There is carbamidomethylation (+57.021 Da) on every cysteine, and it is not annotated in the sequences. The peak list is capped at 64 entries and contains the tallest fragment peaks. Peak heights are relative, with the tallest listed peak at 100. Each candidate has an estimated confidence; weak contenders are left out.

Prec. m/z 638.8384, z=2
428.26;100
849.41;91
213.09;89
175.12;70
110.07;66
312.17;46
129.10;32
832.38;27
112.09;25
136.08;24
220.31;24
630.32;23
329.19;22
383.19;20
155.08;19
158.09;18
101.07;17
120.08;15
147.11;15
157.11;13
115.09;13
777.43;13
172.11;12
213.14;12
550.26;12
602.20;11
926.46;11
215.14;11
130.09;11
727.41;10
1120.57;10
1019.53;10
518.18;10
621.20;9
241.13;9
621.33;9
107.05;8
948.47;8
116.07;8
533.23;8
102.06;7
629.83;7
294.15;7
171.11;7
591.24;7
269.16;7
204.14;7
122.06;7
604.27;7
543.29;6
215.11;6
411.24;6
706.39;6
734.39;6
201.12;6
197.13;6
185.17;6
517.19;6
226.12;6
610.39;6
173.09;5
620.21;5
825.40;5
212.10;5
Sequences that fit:
1. RTYEAIDVPGR [99%]
PTMs: none
Chemical formula: C55H89N17O18
Share of listed intensity explained: 54%
Bonds covered: 7 of 10
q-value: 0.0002
From protein: DNA-directed RNA polymerase II subunit RPB2 (RPB2, P08518)
Taxon: Saccharomyces cerevisiae
Order taken from the database: Y3-E4, A5-I6, P9-G10
Peak labels:
y4+	428.26
b7+	849.41
y1+	175.12
y3-NH3+	312.17
b7-NH3+	832.38
imm. R-NH3	112.09
imm. Y	136.08
precursor-NH3++	630.32
y3+	329.19
internal PG	155.08
y1-NH3+	158.09
y1-H2O+	157.11
b4+	550.26
y7+	727.41
y10+	1120.57
y9+	1019.53
b2-NH3+	241.13
b8+	948.47
b4-NH3+	533.23
imm. E	102.06
precursor-H2O++	629.83
b5-NH3+	604.27
y5+	543.29
y2-NH3+	215.11
y4-NH3+	411.24
a6+	706.39
b6+	734.39
internal VP	197.13

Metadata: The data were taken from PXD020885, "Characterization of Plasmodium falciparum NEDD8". The analysed material came from Saccharomyces cerevisiae. Experimental condition: strain: BY4741; material: anti-HA immunoprecipitate of cell lysate; genotype: rub1 deletion expressing HA-tagged P. falciparum NEDD8; treatment: anti-HA immunoprecipitation; medium: YPD; extract: in-gel tryptic digest. Digestion protease: trypsin. Spectra were recorded on Q Exactive HF using HCD fragmentation.